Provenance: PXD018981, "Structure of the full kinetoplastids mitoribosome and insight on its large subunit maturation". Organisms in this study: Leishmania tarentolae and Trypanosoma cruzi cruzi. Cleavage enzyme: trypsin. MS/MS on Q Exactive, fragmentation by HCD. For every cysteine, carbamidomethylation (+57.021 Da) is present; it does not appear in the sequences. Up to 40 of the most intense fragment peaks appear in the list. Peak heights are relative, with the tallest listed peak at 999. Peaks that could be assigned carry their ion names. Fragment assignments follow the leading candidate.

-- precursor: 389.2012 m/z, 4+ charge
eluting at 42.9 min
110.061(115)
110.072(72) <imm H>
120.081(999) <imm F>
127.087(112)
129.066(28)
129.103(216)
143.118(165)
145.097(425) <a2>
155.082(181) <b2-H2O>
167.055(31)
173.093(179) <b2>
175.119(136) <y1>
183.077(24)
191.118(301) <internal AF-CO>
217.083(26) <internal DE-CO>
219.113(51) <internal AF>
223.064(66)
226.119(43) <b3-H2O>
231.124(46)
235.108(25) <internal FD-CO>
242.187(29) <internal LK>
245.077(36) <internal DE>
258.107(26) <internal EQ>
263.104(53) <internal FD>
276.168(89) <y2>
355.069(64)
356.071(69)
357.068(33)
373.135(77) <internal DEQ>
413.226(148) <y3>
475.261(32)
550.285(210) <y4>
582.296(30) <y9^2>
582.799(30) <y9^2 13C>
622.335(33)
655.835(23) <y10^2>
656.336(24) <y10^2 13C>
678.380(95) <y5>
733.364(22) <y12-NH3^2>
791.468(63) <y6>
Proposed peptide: ATAFDEQLKHHTR, 0.99
Elemental formula: C67H104N22O21; Calculated mass: 1552.7746 Da; Backbone bonds with an ion: 9 of 12; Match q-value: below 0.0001; Precursor neutral mass: 1552.776 Da; Residues the ladder does not order: A1-T2, D5-Q7